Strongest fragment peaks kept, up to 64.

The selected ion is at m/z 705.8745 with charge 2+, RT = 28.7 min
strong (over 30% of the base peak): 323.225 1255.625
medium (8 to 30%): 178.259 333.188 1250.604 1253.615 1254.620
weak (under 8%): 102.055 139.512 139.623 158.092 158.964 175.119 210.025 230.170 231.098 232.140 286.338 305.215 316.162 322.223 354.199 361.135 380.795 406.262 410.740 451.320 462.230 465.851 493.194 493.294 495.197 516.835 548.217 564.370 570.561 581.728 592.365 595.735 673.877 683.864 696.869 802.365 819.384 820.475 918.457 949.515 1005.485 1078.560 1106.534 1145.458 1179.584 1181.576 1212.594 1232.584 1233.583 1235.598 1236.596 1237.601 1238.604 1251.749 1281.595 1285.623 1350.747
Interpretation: [+304.2071]-TSVDLEETGR [almost certain, 99%]
Mods: a TMTpro tag on the N-terminus | Formula: C52[13C]7H100N14[15N]2O23 | Protein's organism: Mus musculus | Neutral mass: 1409.734 Da | Specificity: one end was not made by the enzyme | Order not fixed by the main ion series: D4-L5
Labelled peaks:
m/z 333.188: y3
m/z 462.230: y4
m/z 175.119: y1
m/z 820.475: b5
m/z 949.515: b6
m/z 1005.485: y9
m/z 1078.560: b7
m/z 696.869: precursor-H2O++
m/z 158.092: y1-NH3
m/z 406.262: b1
m/z 592.365: b3
m/z 493.294: b2
m/z 305.215: intact tag
m/z 802.365: y7-NH3
m/z 819.384: y7
m/z 316.162: y3-NH3
m/z 232.140: y2
m/z 918.457: y8
m/z 564.370: a3
m/z 102.055: Imm-E

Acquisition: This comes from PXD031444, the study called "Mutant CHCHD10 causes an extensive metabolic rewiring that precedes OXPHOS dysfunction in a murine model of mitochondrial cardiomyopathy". Organism(s): Mus musculus. Sample details: material: heart. enzyme=trypsin. Data were collected with HCD fragmentation on Orbitrap Fusion Lumos.